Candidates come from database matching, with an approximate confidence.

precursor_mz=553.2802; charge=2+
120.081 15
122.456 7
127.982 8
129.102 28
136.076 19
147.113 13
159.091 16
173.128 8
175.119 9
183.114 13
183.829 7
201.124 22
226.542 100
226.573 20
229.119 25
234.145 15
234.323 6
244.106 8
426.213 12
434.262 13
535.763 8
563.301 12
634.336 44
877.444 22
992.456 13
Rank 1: LDGWAETVSK (0.99)
Molecular formula: C49H76N12O17
Monoisotopic mass: 1104.5451 Da
Error: +0.6 ppm
Bonds covered: 7 of 9
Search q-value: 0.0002
Residues the ladder does not order: G3-W4, T7-V8
Marked peaks: {"y1-H2O": 129.102, "y1": 147.113, "imm. W": 159.091, "a2": 201.124, "b2": 229.119, "y2": 234.145, "int(GW)": 244.106, "y4": 434.262, "y5": 563.301, "y6": 634.336, "y8": 877.444, "y9": 992.456}

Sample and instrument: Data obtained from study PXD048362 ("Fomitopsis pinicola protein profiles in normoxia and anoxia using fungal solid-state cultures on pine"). Biological source: Fomitopsis pinicola. Enzymatic digestion was performed using trypsin. Tandem mass spectra were obtained on Orbitrap Exploris 480.